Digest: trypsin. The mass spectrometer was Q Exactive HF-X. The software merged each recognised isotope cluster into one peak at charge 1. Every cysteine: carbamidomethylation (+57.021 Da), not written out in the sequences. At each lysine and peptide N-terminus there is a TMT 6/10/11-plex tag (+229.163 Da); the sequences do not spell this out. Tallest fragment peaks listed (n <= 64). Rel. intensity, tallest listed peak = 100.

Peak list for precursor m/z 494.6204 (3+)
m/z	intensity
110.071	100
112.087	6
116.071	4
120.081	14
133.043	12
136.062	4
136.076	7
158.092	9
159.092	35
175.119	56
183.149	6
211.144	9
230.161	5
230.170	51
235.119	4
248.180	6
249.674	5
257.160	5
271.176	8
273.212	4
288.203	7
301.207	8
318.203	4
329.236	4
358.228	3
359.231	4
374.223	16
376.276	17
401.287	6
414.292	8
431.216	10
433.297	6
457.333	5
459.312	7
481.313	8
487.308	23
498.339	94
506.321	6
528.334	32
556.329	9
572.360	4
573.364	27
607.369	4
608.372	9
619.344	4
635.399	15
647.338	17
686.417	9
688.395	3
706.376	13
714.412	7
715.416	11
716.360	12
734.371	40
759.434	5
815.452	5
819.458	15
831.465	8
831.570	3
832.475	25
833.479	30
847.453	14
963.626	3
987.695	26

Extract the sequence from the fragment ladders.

Precursor m/z = 494.6204, charge = 3+, neutral mass = 1480.839 Da.

Reading the y ions from the C-terminus, with water plus a proton (19.018) as the start:
y1 175.119: +156.101 = R
y2 288.203: +113.084 = L/I
y3 401.287: +113.084 = L/I
y4 498.339: +97.052 = P
y5 635.399: +137.060 = H
What remains between the final y ion and the whole peptide (MH+)? 846.45 = an unread stretch

Starting from a proton (1.007), the b series reads from the N-terminus:
b2 374.223: +373.216 = a gap, perhaps G + S, after taking off the terminal +229.16
b3 487.308: +113.085 = L/I
b4 647.338: +160.030 = C(+57.02)
b5 734.371: +87.033 = S
b6 847.453: +113.082 = L/I

Reading, N- to C-terminus: (373.216 Da)LCSLHPLLR (unresolved stretches are given as masses). L is written for L/I.

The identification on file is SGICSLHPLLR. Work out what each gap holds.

The gap of 373.216 is [+229.1629]-SG, calculated 373.216.
Peptide mass: 1480.839 Da (calculated).

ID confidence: 0.99
Fragment annotation:
ion	m/z
imm. H	110.071
y(4)+	498.339
y(1)+	175.119
intact tag	230.170
b(5)+	734.371
b(3)+	487.308
b(4)+	647.338
b(2)+	374.223
y(5)+	635.399
a(6)+	819.458
b(6)+	847.453
a(5)+	706.376
imm. C(cam)	133.043
b(5)-H2O+	716.360
PL internal	211.144
y(1)-NH3+	158.092
y(2)-NH3+	271.176
y(4)-NH3+	481.313
a(3)+	459.312
y(2)+	288.203
PL-CO internal	183.149
imm. R-NH3	112.087
y(3)+	401.287
y(4)++	249.674
a(4)+	619.344
HP internal	235.119
y(5)++	318.203